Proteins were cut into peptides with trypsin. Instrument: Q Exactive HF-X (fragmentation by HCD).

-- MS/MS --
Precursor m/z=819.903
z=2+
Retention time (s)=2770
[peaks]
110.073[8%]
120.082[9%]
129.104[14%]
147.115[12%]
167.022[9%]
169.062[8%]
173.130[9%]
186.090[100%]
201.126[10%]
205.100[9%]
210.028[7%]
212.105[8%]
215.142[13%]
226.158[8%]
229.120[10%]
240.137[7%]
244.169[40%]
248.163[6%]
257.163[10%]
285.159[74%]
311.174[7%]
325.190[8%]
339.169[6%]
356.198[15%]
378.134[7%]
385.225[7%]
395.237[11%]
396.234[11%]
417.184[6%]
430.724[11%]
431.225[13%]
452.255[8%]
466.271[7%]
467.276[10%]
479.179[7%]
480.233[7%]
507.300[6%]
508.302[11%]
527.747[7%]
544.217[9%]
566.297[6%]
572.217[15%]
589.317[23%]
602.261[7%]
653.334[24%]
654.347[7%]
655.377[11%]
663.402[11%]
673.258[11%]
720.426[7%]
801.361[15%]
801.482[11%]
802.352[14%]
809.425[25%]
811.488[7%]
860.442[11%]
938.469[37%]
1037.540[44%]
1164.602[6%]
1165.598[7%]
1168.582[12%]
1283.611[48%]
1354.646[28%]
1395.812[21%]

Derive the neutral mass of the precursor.
Neutral mass: 1637.791 Da; formula: (m/z − 1.00728) × 2.

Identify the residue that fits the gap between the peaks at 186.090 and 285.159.
Peak-to-peak difference 99.069; matches valine (V), residue mass 99.068.

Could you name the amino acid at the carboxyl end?
Lysine [K].

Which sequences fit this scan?
1. ANVAN[Deamidated]MVEGVSNGFTK, 99%

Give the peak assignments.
{"y1+": 147.115, "y2+": 248.163, "y3+": 395.237, "y4+": 452.255, "y5+": 566.297, "y6+": 653.334, "y8+": 809.425, "y9+": 938.469, "y10+": 1037.540, "y11+": 1168.582, "y12+": 1283.611, "y13+": 1354.646, "b2+": 186.090, "b3+": 285.159, "b4+": 356.198, "y1-H2O+": 129.104, "b2-NH3+": 169.062, "b4-NH3+": 339.169, "a3+": 257.163, "internal VE-CO": 201.126, "internal GF": 205.100, "internal VE": 229.120, "internal VAN[Deamidated]M": 417.184, "F immonium": 120.082}

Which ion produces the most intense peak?
At m/z 186.090: b2+, corresponding to the first 2 residues (AN), charge 1+.